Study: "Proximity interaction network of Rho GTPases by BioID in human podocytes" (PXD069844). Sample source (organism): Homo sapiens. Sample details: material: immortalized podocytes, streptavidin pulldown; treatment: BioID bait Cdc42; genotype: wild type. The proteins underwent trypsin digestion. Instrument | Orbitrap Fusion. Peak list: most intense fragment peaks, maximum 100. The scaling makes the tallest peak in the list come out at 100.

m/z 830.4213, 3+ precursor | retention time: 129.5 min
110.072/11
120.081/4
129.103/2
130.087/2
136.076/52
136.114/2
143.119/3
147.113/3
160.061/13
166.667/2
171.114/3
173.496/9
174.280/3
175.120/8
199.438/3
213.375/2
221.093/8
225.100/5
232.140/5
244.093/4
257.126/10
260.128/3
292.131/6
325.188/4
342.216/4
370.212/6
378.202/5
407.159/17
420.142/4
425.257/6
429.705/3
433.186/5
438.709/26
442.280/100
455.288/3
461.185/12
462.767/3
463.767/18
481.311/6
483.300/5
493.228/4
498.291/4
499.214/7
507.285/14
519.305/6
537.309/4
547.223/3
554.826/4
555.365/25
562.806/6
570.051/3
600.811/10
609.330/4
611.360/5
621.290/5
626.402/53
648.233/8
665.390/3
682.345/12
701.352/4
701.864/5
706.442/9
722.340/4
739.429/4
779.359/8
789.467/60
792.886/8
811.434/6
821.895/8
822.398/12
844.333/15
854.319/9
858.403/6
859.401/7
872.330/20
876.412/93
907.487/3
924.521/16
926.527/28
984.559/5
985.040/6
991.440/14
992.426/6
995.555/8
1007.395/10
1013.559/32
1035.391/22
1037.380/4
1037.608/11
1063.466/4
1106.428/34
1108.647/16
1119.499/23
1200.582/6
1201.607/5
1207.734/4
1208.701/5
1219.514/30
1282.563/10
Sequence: AGQILQAELLAVYGADPGTQDSSGK - 99%
PTMs: none | Chemical formula: C107H173N29O39 | Monoisotopic mass: 2488.2445 Da | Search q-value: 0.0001 | Source protein: ARF GTPase-activating protein GIT2 (GIT2, Q14161) | Protein positions: 177-201 | Protein's organism: Homo sapiens | Residues whose order the peaks leave open: A1-Q3, A7-E8, G14-A15, S22-G24
Peaks accounted for: {"129.103": "y1-H2O", "130.087": "y1-NH3", "136.076": "Imm-Y", "147.113": "y1", "244.093": "int. GAD", "257.126": "b3", "292.131": "int. YGA", "342.216": "a4", "370.212": "b4", "378.202": "y4", "407.159": "int. YGAD", "429.705": "y9-H2O^2", "438.709": "y9^2", "483.300": "b5", "493.228": "y5", "611.360": "b6", "621.290": "y6", "722.340": "y7", "779.359": "y8", "811.434": "b8", "858.403": "y9-H2O", "876.412": "y9", "907.487": "b9-NH3", "924.521": "b9", "991.440": "y10", "1037.608": "b10", "1108.647": "b11", "1119.499": "y12", "1282.563": "y13"}